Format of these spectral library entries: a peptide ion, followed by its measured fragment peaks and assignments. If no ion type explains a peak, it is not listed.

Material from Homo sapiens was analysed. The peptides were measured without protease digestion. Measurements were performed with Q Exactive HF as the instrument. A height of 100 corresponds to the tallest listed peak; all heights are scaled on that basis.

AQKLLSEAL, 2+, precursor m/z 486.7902
84.045:6 "Imm-E-H2O"
84.081:12 "Imm-K-NH3"
86.097:100 "Imm-L/I"
102.056:6 "Imm-E"
132.102:54 "y1"
183.077:8 "b2-NH3"
185.129:9 "y2-H2O"
200.103:9 "b2"
203.139:27 "y2"
288.119:6 "SEA internal"
355.270:2 "KLL internal"
385.722:2 "b7²⁺"
401.205:3 "y4-H2O"
419.211:2 "y4"
441.282:6 "b4"
554.369:4 "b5"
641.399:3 "b6"
770.442:4 "b7"
773.478:6 "y7"
841.472:4 "b8"
Posterior probability: 99%

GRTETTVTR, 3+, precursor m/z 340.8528
74.061:50 "Imm-T"
84.045:10 "Imm-E-H2O"
158.093:3 "b3²⁺"
175.119:30 "y1"
188.122:9 "y3²⁺"
197.104:8 "b2-NH3"
214.131:10 "b2"
238.647:4 "y4²⁺"
259.141:16 "y2-NH3"
264.132:4 "b5-H2O²⁺"
276.167:100 "y2"
315.178:14 "b3"
357.225:5 "y3-H2O"
375.236:99 "y3"
416.226:15 "a4"
444.221:53 "b4"
458.274:7 "y4-H2O"
476.284:60 "y4"
517.275:6 "a5"
527.258:39 "b5-H2O"
545.269:31 "b5"
577.331:7 "y5"
618.322:4 "a6"
628.307:45 "b6-H2O"
646.316:20 "b6"
Posterior probability: 99%

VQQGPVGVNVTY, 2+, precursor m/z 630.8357
101.072:18 "Imm-Q"
136.076:41 "Imm-Y"
173.129:7 "VT-CO internal"
182.082:65 "y1"
186.125:20 "VN-CO internal"
201.124:18 "VT internal"
211.108:16 "b2-NH3"
214.119:17 "VN internal"
228.135:46 "b2"
265.118:11 "y2-H2O"
271.141:16 "GVN internal"
283.129:100 "y2"
313.188:30 "VNV internal"
315.167:12 "NVT internal"
339.165:7 "b3-NH3"
356.192:9 "b3"
370.210:11 "VGVN internal"
413.215:8 "b4"
467.261:13 "PVGVN internal"
493.242:17 "b5-NH3"
609.338:17 "b6"
666.355:22 "b7"
734.383:18 "y7-NH3"
751.405:13 "y7"
765.426:17 "b8"
862.440:17 "b9-NH3"
879.469:48 "b9"
Posterior probability: 99%

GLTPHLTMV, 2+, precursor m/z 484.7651
72.082:45 "Imm-V"
74.061:14 "Imm-T"
86.097:100 "Imm-L/I"
104.053:19 "Imm-M"
110.072:10 "Imm-H"
118.087:21 "y1"
143.118:42 "a2"
171.113:14 "b2"
249.126:9 "y2"
272.162:4 "b3"
348.204:4 "PHL internal"
449.253:6 "LTPH internal"
580.292:4 "PHLTM internal"
600.320:6 "y5"
697.373:4 "y6"
702.395:19 "b7-H2O"
Posterior probability: 95%

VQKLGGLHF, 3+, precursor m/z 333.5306
72.082:100 "Imm-V"
84.081:8 "Imm-K-NH3"
86.097:9 "Imm-L/I"
110.072:24 "Imm-H"
120.081:14 "Imm-F"
166.087:6 "y1"
228.134:2 "b2"
285.134:3 "y2-H2O"
303.145:12 "y2"
365.193:3 "GGLH internal"
469.312:3 "b4"
473.250:2 "y4"
530.272:20 "y5"
643.356:20 "y6"
Posterior probability: 99%

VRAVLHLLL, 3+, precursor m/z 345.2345
72.082:2 "Imm-V"
86.097:47 "Imm-L/I"
120.081:2 "b2-NH3²⁺"
132.102:12 "y1"
251.151:1 "LH internal"
327.216:2 "b3"
364.235:2 "LHL internal"
539.368:16 "b5"
648.429:23 "a6"
676.427:100 "b6"
761.516:8 "a7"
789.512:33 "b7"
874.600:3 "a8"
902.596:3 "b8"
Posterior probability: 99%